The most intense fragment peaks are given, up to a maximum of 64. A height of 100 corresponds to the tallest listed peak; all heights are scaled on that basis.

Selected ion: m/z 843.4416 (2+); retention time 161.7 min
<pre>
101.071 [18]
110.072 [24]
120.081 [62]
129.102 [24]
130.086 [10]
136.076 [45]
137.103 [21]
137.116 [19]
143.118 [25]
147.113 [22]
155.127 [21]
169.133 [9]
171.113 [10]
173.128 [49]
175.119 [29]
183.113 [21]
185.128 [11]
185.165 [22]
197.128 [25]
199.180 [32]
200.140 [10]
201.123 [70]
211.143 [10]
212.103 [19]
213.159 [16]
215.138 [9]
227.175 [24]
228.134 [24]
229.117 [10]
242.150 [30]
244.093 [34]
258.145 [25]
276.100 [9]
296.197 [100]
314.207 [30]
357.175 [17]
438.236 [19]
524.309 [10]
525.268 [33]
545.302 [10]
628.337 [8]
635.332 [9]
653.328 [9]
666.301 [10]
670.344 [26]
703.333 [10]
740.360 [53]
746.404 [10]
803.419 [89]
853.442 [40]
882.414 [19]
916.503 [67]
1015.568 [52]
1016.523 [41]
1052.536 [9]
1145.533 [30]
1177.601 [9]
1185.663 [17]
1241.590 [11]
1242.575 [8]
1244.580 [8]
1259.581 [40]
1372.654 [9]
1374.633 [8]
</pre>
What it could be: {"LSIINEYLSQSYQK": "99%"}
Modifications: none
Calculated monoisotopic mass: 1684.8672 Da
Error: +0.9 ppm
Protein: Ras GTPase-activating-like protein IQGAP1 (IQGAP1, P46940)
Location: 1248-1261
Organism: Homo sapiens
Stretches of unproven order: L1-S2, Y12-Q13
Assignments:
- immonium Q, 101.071
- y1-H2O, 129.102
- y1-NH3, 130.086
- immonium Y, 136.076
- y1, 147.113
- a2, 173.128
- b2-H2O, 183.113
- int. II-CO, 199.180
- int. IN-CO, 200.140
- b2, 201.123
- int. II, 227.175
- int. IN, 228.134
- int. NE, 244.093
- y2-NH3, 258.145
- b3-H2O, 296.197
- b3, 314.207
- int. INE, 357.175
- y3, 438.236
- b5-NH3, 524.309
- y4, 525.268
- y5, 653.328
- y6, 740.360
- y7, 853.442
- y8, 1016.523
- y9, 1145.533
- y10-H2O, 1241.590
- y10-NH3, 1242.575
- y10, 1259.581
- y11, 1372.654

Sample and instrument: The sample was sourced from Homo sapiens. The technique used to fragment the peptides was HCD.